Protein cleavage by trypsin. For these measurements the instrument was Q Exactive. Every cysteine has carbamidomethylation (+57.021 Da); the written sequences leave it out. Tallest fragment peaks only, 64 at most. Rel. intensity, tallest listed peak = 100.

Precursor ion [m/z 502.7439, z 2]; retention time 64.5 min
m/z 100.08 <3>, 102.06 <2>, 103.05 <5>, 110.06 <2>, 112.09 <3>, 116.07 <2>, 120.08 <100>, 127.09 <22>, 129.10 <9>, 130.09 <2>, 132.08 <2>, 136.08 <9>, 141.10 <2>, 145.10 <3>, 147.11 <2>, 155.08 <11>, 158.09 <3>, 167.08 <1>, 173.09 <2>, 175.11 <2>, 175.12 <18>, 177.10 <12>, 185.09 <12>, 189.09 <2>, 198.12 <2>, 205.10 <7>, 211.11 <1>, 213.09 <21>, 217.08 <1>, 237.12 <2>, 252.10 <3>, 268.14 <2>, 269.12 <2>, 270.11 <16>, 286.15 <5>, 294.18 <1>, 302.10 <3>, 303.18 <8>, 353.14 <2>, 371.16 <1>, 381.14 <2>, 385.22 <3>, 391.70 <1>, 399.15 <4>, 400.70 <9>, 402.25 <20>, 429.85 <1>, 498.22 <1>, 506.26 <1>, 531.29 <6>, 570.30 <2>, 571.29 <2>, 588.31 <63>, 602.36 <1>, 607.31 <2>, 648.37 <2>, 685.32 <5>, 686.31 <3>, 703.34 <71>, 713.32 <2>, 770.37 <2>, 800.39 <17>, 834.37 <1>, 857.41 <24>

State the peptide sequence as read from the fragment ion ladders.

The precursor sits at m/z 502.7439 with charge 2+, so the neutral mass is 1003.473 Da.

In the y series, reading runs from the C-terminus and begins at water plus a proton (19.018):
y1 175.12: +156.10 = R
y2 303.18: +128.06 = Q
y3 402.25: +99.07 = V
y4 531.29: +129.04 = E
y5 588.31: +57.02 = G
y6 703.34: +115.03 = D
y7 800.39: +97.05 = P
y8 857.41: +57.02 = G
Intact peptide (MH+) less the final y ion: 147.07 = F

This spectrum was matched to FGPDGEVQR, which has a computed mass of 1003.472 Da.

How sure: almost certain
Identified fragments:
* 175.12 = y1+
* 303.18 = y2+
* 402.25 = y3+
* 531.29 = y4+
* 588.31 = y5+
* 703.34 = y6+
* 800.39 = y7+
* 400.70 = y7++
* 857.41 = y8+
* 205.10 = b2+
* 158.09 = y1-NH3+
* 286.15 = y2-NH3+
* 385.22 = y3-NH3+
* 570.30 = y5-H2O+
* 571.29 = y5-NH3+
* 685.32 = y6-H2O+
* 686.31 = y6-NH3+
* 391.70 = y7-H2O++
* 177.10 = a2+
* 127.09 = int. GP-CO
* 155.08 = int. GP
* 185.09 = int. PD-CO
* 213.09 = int. PD
* 270.11 = int. GPD
* 302.10 = int. DGE
* 399.15 = int. PDGE
* 498.22 = int. PDGEV
* 102.06 = imm. E
* 112.09 = imm. R-NH3
* 120.08 = imm. F